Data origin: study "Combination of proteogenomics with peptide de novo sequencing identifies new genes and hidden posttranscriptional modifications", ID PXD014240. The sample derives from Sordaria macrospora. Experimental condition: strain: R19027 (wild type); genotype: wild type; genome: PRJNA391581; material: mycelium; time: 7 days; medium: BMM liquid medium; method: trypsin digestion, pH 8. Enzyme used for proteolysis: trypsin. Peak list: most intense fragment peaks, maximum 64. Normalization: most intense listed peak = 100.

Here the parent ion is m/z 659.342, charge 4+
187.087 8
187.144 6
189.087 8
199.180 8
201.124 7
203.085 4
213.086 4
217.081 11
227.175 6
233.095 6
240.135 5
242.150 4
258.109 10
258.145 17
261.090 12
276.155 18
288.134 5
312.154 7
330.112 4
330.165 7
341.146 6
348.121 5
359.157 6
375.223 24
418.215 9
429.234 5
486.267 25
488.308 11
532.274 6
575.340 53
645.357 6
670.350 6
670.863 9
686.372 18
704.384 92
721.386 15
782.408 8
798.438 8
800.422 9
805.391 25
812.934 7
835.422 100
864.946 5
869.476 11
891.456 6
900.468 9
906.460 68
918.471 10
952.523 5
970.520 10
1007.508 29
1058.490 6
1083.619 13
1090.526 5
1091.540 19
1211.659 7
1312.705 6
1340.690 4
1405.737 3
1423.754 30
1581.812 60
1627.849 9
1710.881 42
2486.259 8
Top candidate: SEIRPSKATIQETWTAMESLVEK
Est. probability: 99%
Lower-ranked matches: n/a
Intensity explained: 78% | Backbone bonds with an ion: 19 of 22 | From protein: NADP-dependent oxidoreductase domain-containing protein (SMACR_04649, A0A8S8ZGR5) | Position in protein: 246-268 | Residues whose order the peaks leave open: S1-E2, P5-S6, E22-K23
What each peak is:
187.087 8 ?
187.144 6 ?
189.087 8 a2
199.180 8 ?
201.124 7 internal SL
203.085 4 internal AM
213.086 4 ?
217.081 11 b2
227.175 6 ?
233.095 6 internal ME-CO
240.135 5 ?
242.150 4 internal IQ
258.109 10 internal QE
258.145 17 y2-H2O
261.090 12 internal ME
276.155 18 y2
288.134 5 internal TW
312.154 7 b3-H2O
330.112 4 internal MES-H2O
330.165 7 b3
341.146 6 internal QET-H2O
348.121 5 internal MES
359.157 6 internal QET
375.223 24 y3
418.215 9 y7^2
429.234 5 internal ESLV
486.267 25 b4
488.308 11 y4
532.274 6 ?
575.340 53 y5
645.357 6 ?
670.350 6 b6
670.863 9 b12^2
686.372 18 y6-H2O
704.384 92 y6
721.386 15 b13^2
782.408 8 ?
798.438 8 b7
800.422 9 ?
805.391 25 ?
812.934 7 ?
835.422 100 y7
864.946 5 b15^2
869.476 11 b8
891.456 6 b16-H2O^2
900.468 9 b16^2
906.460 68 y8
918.471 10 ?
952.523 5 b9-H2O
970.520 10 b9
1007.508 29 y9
1058.490 6 ?
1083.619 13 b10
1090.526 5 ?
1091.540 19 ?
1211.659 7 b11
1312.705 6 ?
1340.690 4 ?
1405.737 3 ?
1423.754 30 b13-H2O
1581.812 60 ?
1627.849 9 b14
1710.881 42 b15-H2O
2486.259 8 ?